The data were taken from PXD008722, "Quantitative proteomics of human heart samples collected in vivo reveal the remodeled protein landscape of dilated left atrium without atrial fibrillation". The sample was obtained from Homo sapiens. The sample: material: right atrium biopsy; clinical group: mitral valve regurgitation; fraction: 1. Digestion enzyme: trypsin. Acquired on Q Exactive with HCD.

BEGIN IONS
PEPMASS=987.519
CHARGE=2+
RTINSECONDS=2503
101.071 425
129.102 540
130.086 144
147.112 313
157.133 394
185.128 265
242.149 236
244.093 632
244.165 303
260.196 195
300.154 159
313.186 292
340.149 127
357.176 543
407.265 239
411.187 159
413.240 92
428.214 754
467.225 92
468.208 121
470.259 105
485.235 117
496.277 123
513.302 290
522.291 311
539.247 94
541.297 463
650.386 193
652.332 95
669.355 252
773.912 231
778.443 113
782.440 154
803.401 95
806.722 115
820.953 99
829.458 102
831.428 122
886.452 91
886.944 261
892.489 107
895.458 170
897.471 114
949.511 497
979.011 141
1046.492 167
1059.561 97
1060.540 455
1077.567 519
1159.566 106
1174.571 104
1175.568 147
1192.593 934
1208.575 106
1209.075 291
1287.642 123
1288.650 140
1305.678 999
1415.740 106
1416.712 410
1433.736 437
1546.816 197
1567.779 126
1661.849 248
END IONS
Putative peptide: ALQDLQLDQGNQKDFIK
Chance of being right: 99%
PTMs: none; Elemental formula: C86H140N24O29; Monoisotopic mass: 1973.0218 Da; Matched intensity: 84%; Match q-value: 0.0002; From protein: Leucine zipper transcription factor-like protein 1 (LZTFL1, Q9NQ48); Residues: 188-204; Organism: Homo sapiens; Precursor neutral mass: 1973.023 Da; Residues the ladder does not order: A1-L2
Marked peaks:
* 101.071 = immonium Q
* 129.102 = y1-H2O
* 130.086 = y1-NH3
* 147.112 = y1
* 157.133 = a2
* 185.128 = b2
* 242.149 = int. LQ
* 244.093 = int. QD
* 260.196 = y2
* 313.186 = b3
* 357.176 = int. LQD
* 407.265 = y3
* 411.187 = b4-NH3
* 428.214 = b4
* 470.259 = int. LQDL
* 485.235 = int. QDLQ
* 513.302 = a5
* 522.291 = y4
* 541.297 = b5
* 650.386 = y5
* 652.332 = b6-NH3
* 669.355 = b6
* 773.912 = y13 2+
* 778.443 = y6
* 782.440 = b7
* 831.428 = y14 2+
* 886.452 = y15-H2O 2+
* 886.944 = y15-NH3 2+
* 892.489 = y7
* 895.458 = y15 2+
* 897.471 = b8
* 949.511 = y8
* 979.011 = parent-NH3 2+
* 1059.561 = y9-H2O
* 1060.540 = y9-NH3
* 1077.567 = y9
* 1175.568 = y10-NH3
* 1192.593 = y10
* 1288.650 = y11-NH3
* 1305.678 = y11
* 1416.712 = y12-NH3
* 1433.736 = y12
* 1546.816 = y13
* 1567.779 = b14
* 1661.849 = y14